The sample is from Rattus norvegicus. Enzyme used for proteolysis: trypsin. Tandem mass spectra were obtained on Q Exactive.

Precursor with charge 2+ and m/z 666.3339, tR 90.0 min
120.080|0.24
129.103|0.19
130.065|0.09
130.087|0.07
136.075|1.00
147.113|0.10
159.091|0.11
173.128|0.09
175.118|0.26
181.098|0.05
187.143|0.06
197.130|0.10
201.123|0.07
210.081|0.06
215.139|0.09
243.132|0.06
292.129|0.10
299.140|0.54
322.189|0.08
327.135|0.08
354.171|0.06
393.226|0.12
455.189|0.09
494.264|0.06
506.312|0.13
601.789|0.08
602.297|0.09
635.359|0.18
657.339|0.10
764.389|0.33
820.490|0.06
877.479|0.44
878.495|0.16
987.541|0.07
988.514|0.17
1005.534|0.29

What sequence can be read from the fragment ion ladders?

The precursor's neutral mass is 1330.653 Da, given m/z 666.3339 and charge 2+.

y-ion ladder, read starting at the C-terminus, from H2O plus a proton (19.018):
y1 175.118: +156.100 = R
y2 322.189: +147.071 = F
y3 393.226: +71.037 = A
y4 506.312: +113.086 = L/I
y5 635.359: +129.047 = E
y6 764.389: +129.030 = E
y7 877.479: +113.090 = L/I
y8 1005.534: +128.055 = Q
MH+ minus the last y ion: 326.13 = a mass that would fit Y + Y

Stepping through the b ions from the N-terminus, beginning from a proton (1.007):
b2 327.135: +326.128 = a mass that would fit Y + Y
b3 455.189: +128.054 = Q

So far the sequence reads (326.128 Da)QLEELAFR, with masses in place of the unread parts. L stands for leucine or isoleucine, which have the same mass.

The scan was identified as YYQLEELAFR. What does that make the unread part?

The gap of 326.128 is YY, calculated 326.127.
Whole peptide: calculated 1330.656 Da, measured 1330.653.

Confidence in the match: very strong, 99%
Peak assignments: imm(Y) at 136.075 | a2 at 299.140 | y7 at 877.479 | y6 at 764.389 | y8 at 1005.534 | y1 at 175.118 | imm(F) at 120.080 | y5 at 635.359 | y8-NH3 at 988.514 | y4 at 506.312 | y3 at 393.226 | precursor-H2O++ at 657.339 | int(YQ) at 292.129 | int(LE-CO) at 215.139 | b3 at 455.189 | y2 at 322.189 | b2 at 327.135 | y8-H2O at 987.541 | y8-H2O++ at 494.264 | int(LE) at 243.132